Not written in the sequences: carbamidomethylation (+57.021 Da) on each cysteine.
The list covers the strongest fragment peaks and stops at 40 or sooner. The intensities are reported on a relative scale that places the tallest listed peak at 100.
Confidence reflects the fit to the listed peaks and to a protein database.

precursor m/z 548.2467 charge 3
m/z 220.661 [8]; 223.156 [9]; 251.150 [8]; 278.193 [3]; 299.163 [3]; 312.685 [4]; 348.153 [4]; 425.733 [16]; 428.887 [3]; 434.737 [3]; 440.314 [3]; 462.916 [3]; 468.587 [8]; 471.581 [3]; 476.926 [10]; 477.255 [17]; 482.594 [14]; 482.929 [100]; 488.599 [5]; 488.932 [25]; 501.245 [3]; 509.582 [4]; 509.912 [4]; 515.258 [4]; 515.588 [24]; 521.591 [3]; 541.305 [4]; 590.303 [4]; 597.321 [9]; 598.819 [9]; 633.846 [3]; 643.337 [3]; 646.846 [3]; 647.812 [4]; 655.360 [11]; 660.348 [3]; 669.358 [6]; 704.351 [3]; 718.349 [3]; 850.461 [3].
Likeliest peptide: HLDR(+6)S(ph)PES(ph)DR(+6)PR(+6) - 0.99
Calculated mass: 1641.7160 Da
Precursor mass error: +1.4 ppm
Intensity explained: 28%
Cleavages seen: 4 of 11
Protein: RNA-binding protein 15 (RBM15, Q96T37)
Location: 652-663
Species: Homo sapiens
Explained peaks: 220.661: y3++ | 223.156: a2 | 251.150: b2 | 278.193: y2 | 299.163: b5-H3PO4++ | 312.685: y5-H3PO4++ | 348.153: b5++ | 425.733: y7-H3PO4++ | 440.314: y3 | 515.588: parent-H3PO4+++ | 597.321: b5-H3PO4 | 647.812: y10-H3PO4++ | 704.351: y11-H3PO4++ | 850.461: y7-H3PO4

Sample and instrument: Organism(s): Homo sapiens. Recorded for this sample: strain: Jurkat (CD22BBz CAR clone) co-incubated with NALM6; material: cells; time: 15 min co-incubation; extract: phosphopeptides (TiO2 and Fe-NTA enrichment); fraction: high pH fraction 11. Proteins were proteolysed with trypsin. Which instrument and fragmentation? Q Exactive HF-X and HCD.